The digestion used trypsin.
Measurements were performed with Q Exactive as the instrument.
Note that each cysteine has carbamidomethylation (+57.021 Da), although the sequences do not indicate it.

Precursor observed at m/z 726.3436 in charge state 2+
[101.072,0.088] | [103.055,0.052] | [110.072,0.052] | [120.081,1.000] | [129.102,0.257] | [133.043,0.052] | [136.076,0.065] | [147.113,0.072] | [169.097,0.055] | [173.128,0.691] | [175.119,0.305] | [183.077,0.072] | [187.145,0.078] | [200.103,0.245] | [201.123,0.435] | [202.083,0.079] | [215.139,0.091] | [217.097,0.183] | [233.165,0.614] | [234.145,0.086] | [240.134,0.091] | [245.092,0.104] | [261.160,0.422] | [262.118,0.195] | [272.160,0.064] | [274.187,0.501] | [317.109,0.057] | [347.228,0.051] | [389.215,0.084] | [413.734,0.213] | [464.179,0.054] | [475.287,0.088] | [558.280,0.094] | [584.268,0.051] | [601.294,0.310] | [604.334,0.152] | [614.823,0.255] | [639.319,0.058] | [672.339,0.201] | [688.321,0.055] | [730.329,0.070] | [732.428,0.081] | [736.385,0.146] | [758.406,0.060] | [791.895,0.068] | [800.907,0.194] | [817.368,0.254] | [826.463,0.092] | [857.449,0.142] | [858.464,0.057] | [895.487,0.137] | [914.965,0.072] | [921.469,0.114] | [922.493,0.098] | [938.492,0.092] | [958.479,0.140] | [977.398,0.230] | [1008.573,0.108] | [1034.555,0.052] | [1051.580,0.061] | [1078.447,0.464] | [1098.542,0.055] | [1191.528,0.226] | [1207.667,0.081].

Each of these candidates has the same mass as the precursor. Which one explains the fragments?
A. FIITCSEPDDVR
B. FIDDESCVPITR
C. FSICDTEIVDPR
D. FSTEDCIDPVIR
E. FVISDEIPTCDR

Candidate A. Compare the matched b and y ions: 11 for A, 3 for B, 1 for C, 1 for D and 1 for E.

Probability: 0.99
What each peak is: 120.081 (F immonium), 133.043 (C(cam) immonium), 175.119 (y1), 187.145 (internal IT-CO), 215.139 (internal IT), 233.165 (a2), 261.160 (b2), 274.187 (y2), 389.215 (y3), 475.287 (b4), 584.268 (y5-NH3), 601.294 (y5), 730.329 (y6), 817.368 (y7), 977.398 (y8), 1078.447 (y9), 1191.528 (y10)